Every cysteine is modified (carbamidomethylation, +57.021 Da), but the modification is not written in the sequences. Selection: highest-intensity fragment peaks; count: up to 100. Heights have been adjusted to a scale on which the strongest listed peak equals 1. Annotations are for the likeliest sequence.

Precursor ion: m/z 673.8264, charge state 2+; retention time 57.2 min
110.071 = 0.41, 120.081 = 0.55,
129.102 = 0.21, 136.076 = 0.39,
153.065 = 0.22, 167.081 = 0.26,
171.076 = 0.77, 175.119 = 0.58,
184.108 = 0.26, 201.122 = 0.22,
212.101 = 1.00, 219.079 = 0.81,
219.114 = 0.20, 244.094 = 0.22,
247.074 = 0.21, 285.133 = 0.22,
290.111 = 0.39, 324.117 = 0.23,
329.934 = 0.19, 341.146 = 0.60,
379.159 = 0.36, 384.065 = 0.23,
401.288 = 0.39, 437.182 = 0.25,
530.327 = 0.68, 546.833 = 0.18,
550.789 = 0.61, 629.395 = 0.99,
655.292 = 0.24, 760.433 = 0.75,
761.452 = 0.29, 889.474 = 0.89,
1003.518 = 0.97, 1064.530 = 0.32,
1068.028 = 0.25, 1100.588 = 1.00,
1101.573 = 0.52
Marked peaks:
175.119 y1 +R
401.288 y3 +LL
530.327 y4 +E
629.395 y5 +V
760.433 y6 +M
889.474 y7 +E
1003.518 y8 +N
1100.588 y9 +P
550.789 y9++
247.074 b2 +DM
219.079 a2
184.108 internal-PN-CO
212.101 internal-PN
244.094 internal-NE
341.146 internal-PNE
First choice: DMPNEMVELLR (confident)
Elemental formula: C56H95N15O19S2
Monoisotopic mass: 1345.6370 Da
Matched intensity: 59%
Cleavages seen: 8 of 10
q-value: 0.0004
Neutral mass: 1345.638 Da
Order taken from the database: D1-M2

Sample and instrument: For digestion, trypsin was used. Which instrument and fragmentation? Q Exactive and HCD.